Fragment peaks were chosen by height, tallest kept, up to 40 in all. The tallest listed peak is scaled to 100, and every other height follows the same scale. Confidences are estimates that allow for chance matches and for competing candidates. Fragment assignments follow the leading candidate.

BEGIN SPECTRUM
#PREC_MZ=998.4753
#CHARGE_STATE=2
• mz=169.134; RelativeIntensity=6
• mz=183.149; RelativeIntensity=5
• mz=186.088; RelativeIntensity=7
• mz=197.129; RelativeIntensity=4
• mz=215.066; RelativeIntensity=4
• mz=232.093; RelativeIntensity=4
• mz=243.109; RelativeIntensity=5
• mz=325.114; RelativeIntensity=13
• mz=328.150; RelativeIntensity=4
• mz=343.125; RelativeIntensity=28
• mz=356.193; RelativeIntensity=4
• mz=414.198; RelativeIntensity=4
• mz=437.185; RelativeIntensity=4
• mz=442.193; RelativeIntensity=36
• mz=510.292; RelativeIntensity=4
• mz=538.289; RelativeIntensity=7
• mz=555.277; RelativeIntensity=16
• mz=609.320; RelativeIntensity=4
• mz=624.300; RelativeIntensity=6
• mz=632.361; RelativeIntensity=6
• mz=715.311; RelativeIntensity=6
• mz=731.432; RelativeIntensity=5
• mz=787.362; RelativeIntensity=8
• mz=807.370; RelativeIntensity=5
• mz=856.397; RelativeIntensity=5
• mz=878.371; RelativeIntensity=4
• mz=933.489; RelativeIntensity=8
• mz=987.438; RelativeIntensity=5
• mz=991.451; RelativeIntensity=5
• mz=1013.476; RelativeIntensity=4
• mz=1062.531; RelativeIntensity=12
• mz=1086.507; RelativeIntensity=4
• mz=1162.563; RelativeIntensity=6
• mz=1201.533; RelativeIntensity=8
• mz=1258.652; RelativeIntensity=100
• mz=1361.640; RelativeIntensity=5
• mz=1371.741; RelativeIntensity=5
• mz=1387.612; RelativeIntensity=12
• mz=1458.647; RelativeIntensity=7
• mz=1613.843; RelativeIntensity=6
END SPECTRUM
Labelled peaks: 856.397 [y6], 987.438 [y7], 1086.507 [y8], 1201.533 [y9], 1387.612 [y10], 1458.647 [y11], 328.150 [b3], 538.289 [b5], 609.320 [b6], 510.292 [a5]
Candidate peptides:
- [+27.9949]-LEGPIAWDVMYNFEQR [uncertain]
Measured neutral mass: 1994.936 Da

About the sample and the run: The sample material stems from Arabidopsis thaliana. Sample details: strain: Col-0; material: root; treatment: biotin 150 µM, 1 h; extract: streptavidin pull-down of biotinylated proteins. Digestion enzyme: trypsin. The mass spectrometer used for acquisition was Q Exactive HF. Multiply charged fragments may be listed at their singly charged m/z, since the data were charge-deconvoluted.